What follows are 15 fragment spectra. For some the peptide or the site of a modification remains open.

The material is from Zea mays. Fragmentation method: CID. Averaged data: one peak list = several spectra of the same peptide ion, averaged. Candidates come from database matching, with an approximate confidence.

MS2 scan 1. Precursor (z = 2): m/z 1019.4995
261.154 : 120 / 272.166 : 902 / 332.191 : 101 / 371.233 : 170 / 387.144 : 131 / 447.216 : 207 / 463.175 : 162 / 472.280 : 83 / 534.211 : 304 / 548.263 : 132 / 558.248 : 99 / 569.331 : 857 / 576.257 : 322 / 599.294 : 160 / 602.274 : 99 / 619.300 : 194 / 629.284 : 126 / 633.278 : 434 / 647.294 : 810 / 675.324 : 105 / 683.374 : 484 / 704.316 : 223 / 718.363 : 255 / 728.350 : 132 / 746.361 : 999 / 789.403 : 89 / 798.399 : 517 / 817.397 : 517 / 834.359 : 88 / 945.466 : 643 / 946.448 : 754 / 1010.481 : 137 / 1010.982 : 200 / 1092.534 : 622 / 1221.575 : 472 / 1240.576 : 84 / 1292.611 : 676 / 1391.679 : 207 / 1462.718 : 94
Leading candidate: IFADEAVAEFFDNPTVPR, probability 99%
Annotated peaks: 261.154 [b2]; 272.166 [y2]; 332.191 [b3]; 371.233 [y3]; 387.144 [internal-ADEA]; 447.216 [b4]; 463.175 [internal-FADE]; 472.280 [y4]; 548.263 [a5]; 558.248 [b5-H2O]; 569.331 [y5]; 576.257 [b5]; 619.300 [a6]; 629.284 [b6-H2O]; 647.294 [b6]; 683.374 [y6]; 718.363 [a7]; 728.350 [b7-H2O]; 746.361 [b7]; 789.403 [a8]; 798.399 [y7]; 817.397 [b8]; 945.466 [y8]; 946.448 [b9]; 1010.481 [parent-H2O++]; 1010.982 [parent-NH3++]; 1092.534 [y9]; 1221.575 [y10]; 1240.576 [b11]; 1292.611 [y11]; 1391.679 [y12]; 1462.718 [y13]

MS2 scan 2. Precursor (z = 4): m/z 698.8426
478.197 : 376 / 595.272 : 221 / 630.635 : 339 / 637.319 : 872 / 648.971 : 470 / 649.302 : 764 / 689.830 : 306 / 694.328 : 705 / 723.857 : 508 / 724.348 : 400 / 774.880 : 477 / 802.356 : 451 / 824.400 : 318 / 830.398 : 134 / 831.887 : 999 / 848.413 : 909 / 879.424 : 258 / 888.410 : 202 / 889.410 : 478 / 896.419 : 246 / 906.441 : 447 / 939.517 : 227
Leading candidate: GTVIHEPNGPQDTSQYEHSSIPATVK, probability 60%
Annotated peaks: 478.197 [internal-HEPN]; 637.319 [b6]; 648.971 [y18+++]; 649.302 [y18+++ M+1]; 694.328 [parent-H2O++++]; 723.857 [y13++]; 724.348 [y13++ M+1]; 830.398 [b8-H2O]; 831.887 [y15++]; 848.413 [b8]; 888.410 [b9-NH3]; 939.517 [y9]

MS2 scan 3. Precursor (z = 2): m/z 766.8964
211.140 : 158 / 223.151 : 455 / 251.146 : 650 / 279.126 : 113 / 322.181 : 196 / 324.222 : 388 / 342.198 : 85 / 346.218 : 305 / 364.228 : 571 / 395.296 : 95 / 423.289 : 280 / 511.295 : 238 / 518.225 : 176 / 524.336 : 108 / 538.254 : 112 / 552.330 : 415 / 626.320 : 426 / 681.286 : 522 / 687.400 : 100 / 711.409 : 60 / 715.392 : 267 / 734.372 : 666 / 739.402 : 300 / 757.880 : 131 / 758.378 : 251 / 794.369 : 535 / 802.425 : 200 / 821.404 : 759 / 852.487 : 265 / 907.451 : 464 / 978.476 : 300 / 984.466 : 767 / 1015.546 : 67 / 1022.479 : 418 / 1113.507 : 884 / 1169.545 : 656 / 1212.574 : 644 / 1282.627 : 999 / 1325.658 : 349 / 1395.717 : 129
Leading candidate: HIIFDILYNNDR, probability 99%
Annotated peaks: 223.151 [a2]; 251.146 [b2]; 342.198 [internal-DIL]; 346.218 [b3-H2O]; 364.228 [b3]; 511.295 [b4]; 518.225 [y4]; 626.320 [b5]; 681.286 [y5]; 711.409 [a6]; 739.402 [b6]; 757.880 [parent-H2O++]; 758.378 [parent-NH3++]; 794.369 [y6]; 852.487 [b7]; 907.451 [y7]; 1015.546 [b8]; 1022.479 [y8]; 1169.545 [y9]; 1282.627 [y10]; 1395.717 [y11]

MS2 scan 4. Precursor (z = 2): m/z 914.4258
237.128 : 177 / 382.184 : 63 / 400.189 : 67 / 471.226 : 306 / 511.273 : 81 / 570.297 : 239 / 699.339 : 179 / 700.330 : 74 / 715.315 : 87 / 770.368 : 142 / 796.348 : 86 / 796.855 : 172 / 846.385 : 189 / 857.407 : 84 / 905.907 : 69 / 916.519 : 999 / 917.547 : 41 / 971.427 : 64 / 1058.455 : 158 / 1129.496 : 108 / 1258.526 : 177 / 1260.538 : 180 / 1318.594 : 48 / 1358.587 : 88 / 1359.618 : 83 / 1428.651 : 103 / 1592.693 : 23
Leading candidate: HVYAVEASEMAEHAQR, probability 99%
Annotated peaks: 237.128 [b2]; 382.184 [b3-H2O]; 400.189 [b3]; 471.226 [b4]; 511.273 [y4]; 570.297 [b5]; 699.339 [b6]; 770.368 [b7]; 796.348 [y14++]; 857.407 [b8]; 905.907 [parent-NH3++]; 971.427 [y8]; 1058.455 [y9]; 1129.496 [y10]; 1258.526 [y11]; 1428.651 [y13]

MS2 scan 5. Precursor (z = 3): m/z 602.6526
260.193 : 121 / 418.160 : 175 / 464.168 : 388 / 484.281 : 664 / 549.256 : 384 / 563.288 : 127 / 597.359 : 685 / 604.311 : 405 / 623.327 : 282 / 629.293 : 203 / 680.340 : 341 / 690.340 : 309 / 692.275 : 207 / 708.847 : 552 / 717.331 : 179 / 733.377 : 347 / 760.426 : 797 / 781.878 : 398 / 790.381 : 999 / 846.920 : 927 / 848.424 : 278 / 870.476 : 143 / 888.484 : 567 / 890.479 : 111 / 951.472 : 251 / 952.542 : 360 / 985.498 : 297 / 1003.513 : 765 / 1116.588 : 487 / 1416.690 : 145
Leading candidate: ILYGDGALDQYLSHIK, probability 99%
Annotated peaks: 260.193 [y2]; 484.281 [y4]; 597.359 [y5]; 680.340 [y12++]; 690.340 [b7]; 708.847 [y13++]; 760.426 [y6]; 790.381 [y14++]; 846.920 [y15++]; 870.476 [y7-H2O]; 888.484 [y7]; 985.498 [y8-H2O]; 1003.513 [y8]; 1116.588 [y9]; 1416.690 [y13]

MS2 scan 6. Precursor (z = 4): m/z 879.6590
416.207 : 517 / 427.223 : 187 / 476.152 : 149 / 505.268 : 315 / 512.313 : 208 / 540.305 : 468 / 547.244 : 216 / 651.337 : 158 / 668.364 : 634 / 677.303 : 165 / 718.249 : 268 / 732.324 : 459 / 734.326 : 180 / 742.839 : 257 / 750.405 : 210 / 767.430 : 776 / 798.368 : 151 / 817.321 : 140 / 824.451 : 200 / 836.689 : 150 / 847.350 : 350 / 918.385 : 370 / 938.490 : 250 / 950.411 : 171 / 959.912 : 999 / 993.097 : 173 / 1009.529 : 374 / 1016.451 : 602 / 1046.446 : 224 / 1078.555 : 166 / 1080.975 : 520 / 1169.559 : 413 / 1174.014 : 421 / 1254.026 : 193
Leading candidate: IGQAGIQVGNAC[+57.0215]WELYC[+57.0215]LEHGIQADGQMPGDK, probability 99%
Annotated peaks: 416.207 [y4]; 427.223 [b5]; 476.152 [internal-C[+57.0215]WE]; 512.313 [a6]; 540.305 [b6]; 547.244 [y5]; 651.337 [b7-NH3]; 668.364 [b7]; 677.303 [y13++]; 732.324 [y7]; 750.405 [b8-NH3]; 767.430 [b8]; 798.368 [y15++]; 824.451 [b9]; 847.350 [y8]; 918.385 [y9]; 938.490 [b10]; 959.912 [y17++]; 1009.529 [b11]; 1016.451 [y18++]; 1046.446 [y10]; 1080.975 [y19++]; 1169.559 [b12]; 1174.014 [y20++]; 1254.026 [y21++]

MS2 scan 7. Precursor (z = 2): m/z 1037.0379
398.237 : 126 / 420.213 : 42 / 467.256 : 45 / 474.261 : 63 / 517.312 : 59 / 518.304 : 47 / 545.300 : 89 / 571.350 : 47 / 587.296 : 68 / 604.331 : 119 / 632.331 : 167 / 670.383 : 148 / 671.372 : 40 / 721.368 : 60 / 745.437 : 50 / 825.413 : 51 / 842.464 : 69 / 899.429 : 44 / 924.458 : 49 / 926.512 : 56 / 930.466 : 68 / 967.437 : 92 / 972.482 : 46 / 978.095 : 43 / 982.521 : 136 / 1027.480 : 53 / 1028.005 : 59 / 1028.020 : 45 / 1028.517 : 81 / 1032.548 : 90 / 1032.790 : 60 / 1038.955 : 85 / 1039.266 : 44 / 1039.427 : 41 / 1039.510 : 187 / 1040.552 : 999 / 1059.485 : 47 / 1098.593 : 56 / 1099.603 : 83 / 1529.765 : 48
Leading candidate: GVGAIFSPITAEMEPVGVGNK, probability 90%
Annotated peaks: 398.237 [b5]; 474.261 [y5]; 517.312 [a6]; 545.300 [b6]; 604.331 [a7]; 632.331 [b7]; 670.383 [y7]; 721.368 [y14++]; 842.464 [b9]; 930.466 [y9]; 1028.020 [parent-H2O++]; 1028.517 [parent-NH3++]; 1059.485 [y10]

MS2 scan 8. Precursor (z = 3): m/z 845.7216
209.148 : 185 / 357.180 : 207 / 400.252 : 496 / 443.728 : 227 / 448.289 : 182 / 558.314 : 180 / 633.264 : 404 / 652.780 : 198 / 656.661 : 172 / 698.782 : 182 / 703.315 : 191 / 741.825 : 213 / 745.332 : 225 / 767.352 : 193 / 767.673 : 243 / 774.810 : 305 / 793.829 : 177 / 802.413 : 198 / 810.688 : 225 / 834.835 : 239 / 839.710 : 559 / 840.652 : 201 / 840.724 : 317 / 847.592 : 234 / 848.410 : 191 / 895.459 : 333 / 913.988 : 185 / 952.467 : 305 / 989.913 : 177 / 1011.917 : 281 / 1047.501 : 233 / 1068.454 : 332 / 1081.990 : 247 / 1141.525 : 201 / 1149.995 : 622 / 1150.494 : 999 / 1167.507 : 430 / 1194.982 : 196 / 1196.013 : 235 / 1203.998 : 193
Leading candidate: HVHALGDTTN[+0.9840]GC[+57.0215]MSTGPHFNPVGK, probability 85%
Annotated peaks: 209.148 [a2]; 400.252 [y4]; 558.314 [b5]; 741.825 [b14++]; 793.829 [y15-NH3++]; 839.710 [parent-H2O+++]; 895.459 [y8]; 952.467 [y9]; 1047.501 [b10]; 1068.454 [b20++]; 1141.525 [y22-NH3++]; 1149.995 [y22++]; 1150.494 [y22++ M+1]; 1194.982 [b23++]

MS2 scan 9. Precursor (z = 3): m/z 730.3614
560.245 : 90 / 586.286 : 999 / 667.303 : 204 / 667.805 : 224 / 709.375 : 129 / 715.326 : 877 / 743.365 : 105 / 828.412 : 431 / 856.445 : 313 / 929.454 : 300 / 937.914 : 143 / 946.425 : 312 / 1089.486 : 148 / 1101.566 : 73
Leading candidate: LAIPAENFPFC[+57.0215]TIEPNEAR, probability 90%
Annotated peaks: 586.286 [y5]; 667.303 [y11++]; 667.805 [y11++ M+1]; 709.375 [b7]; 715.326 [y6]; 828.412 [y7]; 856.445 [b8]; 929.454 [y8]; 937.914 [y16-NH3++]; 946.425 [y16++]; 1089.486 [y9]

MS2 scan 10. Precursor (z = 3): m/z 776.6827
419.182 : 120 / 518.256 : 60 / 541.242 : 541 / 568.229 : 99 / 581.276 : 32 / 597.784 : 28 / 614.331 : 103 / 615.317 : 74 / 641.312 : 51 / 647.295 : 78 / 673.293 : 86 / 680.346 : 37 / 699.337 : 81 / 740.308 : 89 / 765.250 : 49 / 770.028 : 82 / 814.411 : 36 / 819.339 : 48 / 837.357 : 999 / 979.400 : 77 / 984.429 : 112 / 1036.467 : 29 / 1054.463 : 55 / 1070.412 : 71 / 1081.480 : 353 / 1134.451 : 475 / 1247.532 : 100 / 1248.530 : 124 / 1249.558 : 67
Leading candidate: GVTIM[+15.9949]EGDAEDLPFPTDSFDR, probability 90%
Annotated peaks: 419.182 [y7++]; 518.256 [b5]; 541.242 [y9++]; 597.784 [y10++]; 647.295 [b6]; 740.308 [y6]; 819.339 [b8]; 837.357 [y7]; 979.400 [y17++]; 984.429 [y8]; 1081.480 [y9]; 1134.451 [b11]; 1247.532 [b12]; 1248.530 [b12 M+1]

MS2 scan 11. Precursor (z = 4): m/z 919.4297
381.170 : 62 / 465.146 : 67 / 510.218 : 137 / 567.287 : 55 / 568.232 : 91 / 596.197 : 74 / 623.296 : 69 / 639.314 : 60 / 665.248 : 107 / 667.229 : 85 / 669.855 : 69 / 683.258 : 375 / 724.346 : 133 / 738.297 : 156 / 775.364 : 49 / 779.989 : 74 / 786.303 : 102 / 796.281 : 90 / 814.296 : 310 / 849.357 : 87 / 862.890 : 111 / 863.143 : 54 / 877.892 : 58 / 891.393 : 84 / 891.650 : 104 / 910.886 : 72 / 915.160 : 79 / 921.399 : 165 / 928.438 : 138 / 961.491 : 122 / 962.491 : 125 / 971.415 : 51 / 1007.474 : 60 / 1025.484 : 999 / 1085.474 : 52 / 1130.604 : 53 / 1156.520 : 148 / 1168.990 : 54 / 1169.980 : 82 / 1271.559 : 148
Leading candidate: LGGPVDILHLDAHPDIYDC[+57.0215]FEGNTYSHASSFAR, probability 60%
Annotated peaks: 567.287 [y5]; 669.855 [b13++]; 775.364 [y7]; 915.160 [parent-NH3++++]; 962.491 [b18-H2O++]; 1007.474 [y9-H2O]; 1025.484 [y9]; 1130.604 [b11]; 1168.990 [y20++]

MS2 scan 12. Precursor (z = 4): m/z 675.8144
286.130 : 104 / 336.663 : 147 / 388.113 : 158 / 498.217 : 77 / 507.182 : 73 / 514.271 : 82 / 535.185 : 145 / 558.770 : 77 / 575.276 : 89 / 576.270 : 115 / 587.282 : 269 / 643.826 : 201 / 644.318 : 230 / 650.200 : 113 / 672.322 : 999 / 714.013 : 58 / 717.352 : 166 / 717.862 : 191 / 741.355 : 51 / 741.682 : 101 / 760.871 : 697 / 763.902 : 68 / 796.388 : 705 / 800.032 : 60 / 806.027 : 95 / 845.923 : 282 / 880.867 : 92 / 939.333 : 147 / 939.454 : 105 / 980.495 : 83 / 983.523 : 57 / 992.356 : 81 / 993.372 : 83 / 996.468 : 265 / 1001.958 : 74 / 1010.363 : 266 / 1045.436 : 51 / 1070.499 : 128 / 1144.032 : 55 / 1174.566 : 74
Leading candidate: GVEEM[+15.9949]FDDAVASFIGHGHLPAAEER, probability 99%
Annotated peaks: 286.130 [b3]; 336.663 [y6++]; 498.217 [b5-CH4SO]; 558.770 [y10++]; 575.276 [y5]; 587.282 [y11++]; 643.826 [y12++]; 644.318 [y12++ M+1]; 672.322 [y6]; 717.352 [y13++]; 717.862 [y13++ M+1]; 760.871 [y14++]; 796.388 [y15++]; 845.923 [y16++]; 880.867 [b17-H2O++]; 939.333 [b8]; 992.356 [b9-H2O]; 993.372 [b9-H2O M+1]; 996.468 [y19++]; 1010.363 [b9]; 1045.436 [b10-CH4SO]

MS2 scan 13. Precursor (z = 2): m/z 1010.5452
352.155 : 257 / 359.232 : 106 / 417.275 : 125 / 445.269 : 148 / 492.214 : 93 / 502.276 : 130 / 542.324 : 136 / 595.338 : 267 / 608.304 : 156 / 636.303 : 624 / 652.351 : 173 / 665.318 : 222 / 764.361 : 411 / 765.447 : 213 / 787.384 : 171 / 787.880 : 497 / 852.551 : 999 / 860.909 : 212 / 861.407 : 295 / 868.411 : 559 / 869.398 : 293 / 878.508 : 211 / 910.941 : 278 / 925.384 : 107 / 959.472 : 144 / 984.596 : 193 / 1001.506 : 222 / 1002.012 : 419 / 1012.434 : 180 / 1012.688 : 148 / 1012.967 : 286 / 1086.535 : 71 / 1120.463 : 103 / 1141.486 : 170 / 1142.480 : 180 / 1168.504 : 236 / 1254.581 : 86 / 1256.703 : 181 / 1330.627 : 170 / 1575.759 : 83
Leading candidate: HDVANVQC[+57.0215]LMPGLILAIR, probability 90%
Annotated peaks: 352.155 [b3]; 359.232 [y3]; 608.304 [a6]; 636.303 [b6]; 764.361 [b7]; 852.551 [y8]; 1002.012 [parent-NH3++]; 1168.504 [b10]; 1256.703 [y11]

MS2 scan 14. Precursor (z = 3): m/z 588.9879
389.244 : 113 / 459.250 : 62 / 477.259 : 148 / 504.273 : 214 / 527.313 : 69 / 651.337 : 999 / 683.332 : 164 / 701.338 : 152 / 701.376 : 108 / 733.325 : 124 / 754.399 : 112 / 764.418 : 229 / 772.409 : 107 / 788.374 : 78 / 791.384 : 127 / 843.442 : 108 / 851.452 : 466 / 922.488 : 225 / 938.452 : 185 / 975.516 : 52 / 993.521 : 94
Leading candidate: ITLAQSSAAASIFDTLR, probability 99%
Annotated peaks: 389.244 [y3]; 504.273 [y4]; 527.313 [b5]; 651.337 [y5]; 701.376 [b7]; 754.399 [b8-H2O]; 764.418 [y6]; 772.409 [b8]; 843.442 [b9]; 851.452 [y7]; 922.488 [y8]; 975.516 [y9-H2O]; 993.521 [y9]

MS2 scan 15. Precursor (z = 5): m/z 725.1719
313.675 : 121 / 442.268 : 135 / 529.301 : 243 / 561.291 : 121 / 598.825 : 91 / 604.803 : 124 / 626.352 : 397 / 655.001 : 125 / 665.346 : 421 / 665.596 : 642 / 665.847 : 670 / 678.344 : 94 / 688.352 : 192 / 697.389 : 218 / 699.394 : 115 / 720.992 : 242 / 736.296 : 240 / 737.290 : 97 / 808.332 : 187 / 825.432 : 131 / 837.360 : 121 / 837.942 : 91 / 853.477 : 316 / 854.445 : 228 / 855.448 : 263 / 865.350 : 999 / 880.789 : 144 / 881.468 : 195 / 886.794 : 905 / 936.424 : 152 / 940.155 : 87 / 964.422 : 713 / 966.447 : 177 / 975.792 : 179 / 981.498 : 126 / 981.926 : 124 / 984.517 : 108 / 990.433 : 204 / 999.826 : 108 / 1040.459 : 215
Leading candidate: KAC[+57.0215]DFWGVPSTDVLRPTVEAIASHMGVAPSGIPR, probability 90%
Annotated peaks: 313.675 [y6++]; 442.268 [y4]; 529.301 [y5]; 561.291 [y11++]; 604.803 [y12++]; 626.352 [y6]; 688.352 [y14-NH3++]; 697.389 [y7]; 808.332 [b6]; 825.432 [y24+++]; 837.360 [a7]; 853.477 [y9]; 854.445 [y25+++]; 865.350 [b7]; 886.794 [y26+++]; 936.424 [a8]; 964.422 [b8]; 975.792 [b27+++]; 984.517 [y10]